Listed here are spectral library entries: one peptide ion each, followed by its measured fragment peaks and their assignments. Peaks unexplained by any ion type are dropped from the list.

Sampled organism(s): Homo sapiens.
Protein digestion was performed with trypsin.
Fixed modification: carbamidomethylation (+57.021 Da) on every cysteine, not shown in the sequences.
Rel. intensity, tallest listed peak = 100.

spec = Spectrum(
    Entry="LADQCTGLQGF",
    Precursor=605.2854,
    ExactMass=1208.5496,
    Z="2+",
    moz=[333.1520,351.1704,400.2202,464.2492,622.3127,689.2939,728.3124,746.3157,859.3880,970.4211,987.4446,1044.4717],
    I=[64,30,30,43,52,56,74,100,57,35,47,34],
    assignment=["y3-H2O","y3","internal TGLQ","y4","y6","b6","b7-H2O","b7","b8","b9-NH3","b9","b10"]
)
Estimated probability: 98%